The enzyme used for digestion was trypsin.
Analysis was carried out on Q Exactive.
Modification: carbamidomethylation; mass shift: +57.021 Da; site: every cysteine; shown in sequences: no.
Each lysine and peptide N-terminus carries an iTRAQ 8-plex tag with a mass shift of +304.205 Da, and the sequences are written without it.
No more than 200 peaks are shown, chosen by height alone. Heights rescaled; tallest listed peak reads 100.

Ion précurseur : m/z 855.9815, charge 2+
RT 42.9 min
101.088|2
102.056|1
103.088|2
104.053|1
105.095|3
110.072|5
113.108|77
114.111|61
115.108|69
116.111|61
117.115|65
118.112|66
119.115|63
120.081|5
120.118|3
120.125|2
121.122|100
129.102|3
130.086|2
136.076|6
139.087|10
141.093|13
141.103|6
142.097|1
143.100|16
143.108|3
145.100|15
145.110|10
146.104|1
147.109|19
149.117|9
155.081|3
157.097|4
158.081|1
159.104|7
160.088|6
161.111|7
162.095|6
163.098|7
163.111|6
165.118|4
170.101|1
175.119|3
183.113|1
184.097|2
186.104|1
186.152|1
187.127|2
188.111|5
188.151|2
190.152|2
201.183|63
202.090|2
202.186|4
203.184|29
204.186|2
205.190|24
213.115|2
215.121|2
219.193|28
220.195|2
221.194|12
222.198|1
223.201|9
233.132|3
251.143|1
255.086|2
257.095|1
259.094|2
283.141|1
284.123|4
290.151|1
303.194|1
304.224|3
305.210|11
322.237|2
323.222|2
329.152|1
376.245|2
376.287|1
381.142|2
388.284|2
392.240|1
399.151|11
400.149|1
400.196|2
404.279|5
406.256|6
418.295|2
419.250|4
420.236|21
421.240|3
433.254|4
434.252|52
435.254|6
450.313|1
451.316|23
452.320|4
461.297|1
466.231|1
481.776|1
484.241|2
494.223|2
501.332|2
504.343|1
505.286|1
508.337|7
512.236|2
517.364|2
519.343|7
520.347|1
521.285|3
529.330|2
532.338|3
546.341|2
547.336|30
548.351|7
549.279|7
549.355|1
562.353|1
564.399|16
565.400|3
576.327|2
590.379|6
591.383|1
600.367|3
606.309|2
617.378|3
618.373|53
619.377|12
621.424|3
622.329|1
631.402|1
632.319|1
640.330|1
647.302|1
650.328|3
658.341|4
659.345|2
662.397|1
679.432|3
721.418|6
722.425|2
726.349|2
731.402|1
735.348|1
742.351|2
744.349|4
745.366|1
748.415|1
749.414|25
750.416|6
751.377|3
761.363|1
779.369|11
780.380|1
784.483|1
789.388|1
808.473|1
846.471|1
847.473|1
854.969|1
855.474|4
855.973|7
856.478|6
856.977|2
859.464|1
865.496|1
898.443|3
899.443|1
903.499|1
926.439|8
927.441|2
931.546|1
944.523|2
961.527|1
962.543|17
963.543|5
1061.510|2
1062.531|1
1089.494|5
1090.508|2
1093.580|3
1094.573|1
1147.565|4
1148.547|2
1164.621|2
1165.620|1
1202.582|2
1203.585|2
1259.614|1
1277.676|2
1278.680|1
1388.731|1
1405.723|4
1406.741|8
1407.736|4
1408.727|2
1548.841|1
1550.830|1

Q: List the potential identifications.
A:
#1 ELAMPGEDLK [0.99]

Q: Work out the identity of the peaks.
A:
- immonium E, 102.056
- immonium M, 104.053
- reporter, 113.108
- reporter, 114.111
- reporter, 115.108
- reporter, 116.111
- reporter, 117.115
- reporter, 118.112
- reporter, 119.115
- reporter, 120.118
- reporter, 121.122
- int(PGE), 284.123
- cleaved tag, 305.210
- int(PGED), 399.151
- a1, 406.256
- y5(2+), 433.254
- b1, 434.252
- b1+i, 435.254
- y1, 451.316
- y1+i, 452.320
- y6(2+), 481.776
- int(PGEDL), 512.236
- a2, 519.343
- a2+i, 520.347
- b2-H2O, 529.330
- b2, 547.336
- y2, 564.399
- y2+i, 565.400
- a3, 590.379
- a3+i, 591.383
- b3-H2O, 600.367
- b3, 618.373
- b3+i, 619.377
- y3-NH3, 662.397
- y3, 679.432
- a4, 721.418
- a4+i, 722.425
- b4-H2O, 731.402
- b4, 749.414
- b4+i, 750.416
- y4, 808.473
- b5, 846.471
- precursor-NH3(2+), 847.473
- precursor(2+), 855.973
- precursor(2+)+i, 856.478
- precursor(2+)+2i, 856.977
- y5, 865.496
- b6, 903.499
- y6-H2O, 944.523
- y6, 962.543
- y6+i, 963.543
- y7, 1093.580
- b8, 1147.565
- y8, 1164.621
- y8+i, 1165.620

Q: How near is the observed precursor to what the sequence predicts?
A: The calculated m/z comes out at 855.9814, for an error of +0.1 ppm.

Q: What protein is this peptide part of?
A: Elongation factor Tu, mitochondrial (TUFM, P49411), residues 399 to 408.

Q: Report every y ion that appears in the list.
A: y1, y2, y3, y4, y5, y6, y7 and y8.